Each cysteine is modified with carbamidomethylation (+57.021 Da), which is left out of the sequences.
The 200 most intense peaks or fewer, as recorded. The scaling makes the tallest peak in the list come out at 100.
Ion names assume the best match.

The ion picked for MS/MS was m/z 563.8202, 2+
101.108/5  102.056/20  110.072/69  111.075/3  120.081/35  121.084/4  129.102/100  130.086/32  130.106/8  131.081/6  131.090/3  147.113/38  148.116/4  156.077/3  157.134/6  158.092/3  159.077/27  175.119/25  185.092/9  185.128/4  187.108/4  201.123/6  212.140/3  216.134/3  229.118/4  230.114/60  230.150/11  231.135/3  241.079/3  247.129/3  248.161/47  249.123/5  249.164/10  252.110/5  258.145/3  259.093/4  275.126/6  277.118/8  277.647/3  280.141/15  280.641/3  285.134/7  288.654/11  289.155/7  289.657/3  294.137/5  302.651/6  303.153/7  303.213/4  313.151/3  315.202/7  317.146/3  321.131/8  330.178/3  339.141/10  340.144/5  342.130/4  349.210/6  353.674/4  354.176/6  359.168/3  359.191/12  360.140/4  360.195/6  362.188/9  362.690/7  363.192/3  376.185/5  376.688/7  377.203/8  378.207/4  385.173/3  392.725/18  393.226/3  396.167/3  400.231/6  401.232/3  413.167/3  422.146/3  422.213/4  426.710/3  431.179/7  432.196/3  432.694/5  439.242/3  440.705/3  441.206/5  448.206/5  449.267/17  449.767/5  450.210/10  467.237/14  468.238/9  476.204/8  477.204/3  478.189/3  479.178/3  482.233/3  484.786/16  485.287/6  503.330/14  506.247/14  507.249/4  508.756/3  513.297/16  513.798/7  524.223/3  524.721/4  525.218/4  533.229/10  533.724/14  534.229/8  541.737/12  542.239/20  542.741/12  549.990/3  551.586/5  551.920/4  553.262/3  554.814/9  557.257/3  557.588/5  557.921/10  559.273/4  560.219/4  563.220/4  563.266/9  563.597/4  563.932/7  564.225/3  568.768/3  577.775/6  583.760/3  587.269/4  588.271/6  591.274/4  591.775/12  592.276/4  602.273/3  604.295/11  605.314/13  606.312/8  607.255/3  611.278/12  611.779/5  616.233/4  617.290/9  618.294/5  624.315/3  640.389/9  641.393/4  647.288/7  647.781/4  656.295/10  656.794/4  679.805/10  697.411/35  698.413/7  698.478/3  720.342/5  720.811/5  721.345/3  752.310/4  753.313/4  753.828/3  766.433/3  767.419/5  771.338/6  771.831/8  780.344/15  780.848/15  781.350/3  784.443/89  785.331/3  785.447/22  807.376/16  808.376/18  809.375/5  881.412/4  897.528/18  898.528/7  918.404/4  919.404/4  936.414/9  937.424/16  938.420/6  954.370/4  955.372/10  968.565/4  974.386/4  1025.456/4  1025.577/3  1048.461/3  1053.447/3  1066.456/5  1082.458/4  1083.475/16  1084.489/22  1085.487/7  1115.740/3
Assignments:
175.12: y1 +R
303.21: y2 +K
503.33: y4 +SL
640.39: y5 +H
697.41: y6 +G
349.21: y6++
784.44: y7 +S
392.73: y7++
897.53: y8 +I
449.27: y8++
968.57: y9 +A
484.79: y9++
1025.58: y10 +G
513.30: y10++
159.08: b2 +TG
230.11: b3 +A
624.32: b7
158.09: y1-NH3
766.43: y7-H2O
767.42: y7-NH3
131.08: a2
554.81: p-H2O++
258.15: ISG internal
101.11: immonium K
110.07: immonium H
111.08: immonium H iso1
393.23: y7++ iso1
449.77: y8++ iso1
485.29: y9++ iso1
513.80: y10++ iso1
641.39: y5 iso1
698.41: y6 iso1
785.45: y7 iso1
898.53: y8 iso1
Putative peptide: TGAISGHSLKR
How sure: 99%
Precursor error: +0.3 ppm
Share of listed intensity explained: 30%
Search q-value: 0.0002
Probable second peptide in the scan: KSNHHFESDVEETK (3+, m/z 562.93): y1 147.11, b2 216.13, y2 248.16, b3 330.18, y3 377.20, b4 467.24, y4 506.25, b5 604.30, y5 605.31, y6 720.34, y7 807.38, y8 936.41

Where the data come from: Enzymatic digestion was performed using trypsin. Mass spectrometer: Q Exactive HF-X.